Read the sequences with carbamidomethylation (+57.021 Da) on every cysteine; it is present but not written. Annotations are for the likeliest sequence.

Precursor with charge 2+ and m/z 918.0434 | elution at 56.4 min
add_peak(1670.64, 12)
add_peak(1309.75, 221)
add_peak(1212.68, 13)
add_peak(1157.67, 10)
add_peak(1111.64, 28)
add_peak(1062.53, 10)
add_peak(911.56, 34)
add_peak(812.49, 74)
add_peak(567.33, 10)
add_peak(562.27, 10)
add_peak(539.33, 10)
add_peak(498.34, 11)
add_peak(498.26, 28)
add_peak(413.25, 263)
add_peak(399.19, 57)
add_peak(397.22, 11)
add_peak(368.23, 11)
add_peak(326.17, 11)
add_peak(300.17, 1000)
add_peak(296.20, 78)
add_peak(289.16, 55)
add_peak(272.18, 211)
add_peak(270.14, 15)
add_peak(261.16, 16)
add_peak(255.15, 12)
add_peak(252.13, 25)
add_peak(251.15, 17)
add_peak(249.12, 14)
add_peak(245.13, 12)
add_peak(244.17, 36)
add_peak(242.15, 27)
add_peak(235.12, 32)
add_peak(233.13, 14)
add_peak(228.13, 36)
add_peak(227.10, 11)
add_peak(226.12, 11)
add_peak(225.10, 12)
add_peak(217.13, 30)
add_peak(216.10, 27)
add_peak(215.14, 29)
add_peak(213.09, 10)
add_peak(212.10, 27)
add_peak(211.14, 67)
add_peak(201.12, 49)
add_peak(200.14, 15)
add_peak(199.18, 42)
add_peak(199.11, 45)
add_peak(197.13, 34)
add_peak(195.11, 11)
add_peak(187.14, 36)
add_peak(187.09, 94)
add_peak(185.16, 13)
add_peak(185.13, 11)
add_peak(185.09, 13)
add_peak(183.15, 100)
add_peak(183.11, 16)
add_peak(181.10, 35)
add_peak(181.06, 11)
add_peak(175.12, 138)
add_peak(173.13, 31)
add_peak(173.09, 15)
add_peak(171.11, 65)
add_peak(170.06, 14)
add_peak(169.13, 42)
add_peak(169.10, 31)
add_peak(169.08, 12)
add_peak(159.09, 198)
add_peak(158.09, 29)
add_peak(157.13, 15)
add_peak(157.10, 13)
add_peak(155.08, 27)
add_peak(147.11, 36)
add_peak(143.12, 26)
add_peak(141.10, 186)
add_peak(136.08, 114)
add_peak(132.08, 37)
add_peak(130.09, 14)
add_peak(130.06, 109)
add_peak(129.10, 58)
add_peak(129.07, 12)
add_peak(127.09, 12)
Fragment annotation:
175.12: y1 +R
812.49: y7
911.56: y8 +V
1111.64: y10 +AE
1212.68: y11 +T
1309.75: y12 +P
300.17: b2 +LW
413.25: b3 +L
158.09: y1-NH3
272.18: a2
155.08: int TA-H2O
169.13: int VP-CO
171.11: int PT-CO
173.09: int TA
181.10: int PT-H2O
183.15: int IP-CO
187.14: int LT-CO
197.13: int VP
199.11: int PT
200.14: int NL-CO
211.14: int IP
215.14: int LT
216.10: int TN
228.13: int NL
252.13: int PTA-H2O
270.14: int PTA
326.17: int EVP
399.19: int PTAE
159.09: Imm-W
Top hit: LWLIPTAEVPLTNLVR
Assignment confidence: confident, 99%
Formula: C87H143N21O22 | Monoisotopic mass: 1834.0717 Da | Intensity explained: 66% | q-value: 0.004 | Protein: Serine--tRNA ligase (serS, A0ABX6ECW6)

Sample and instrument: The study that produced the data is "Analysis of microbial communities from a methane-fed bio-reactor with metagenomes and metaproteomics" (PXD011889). Digestion enzyme: trypsin. The instrument in this experiment was Q Exactive Plus; ions were fragmented by HCD.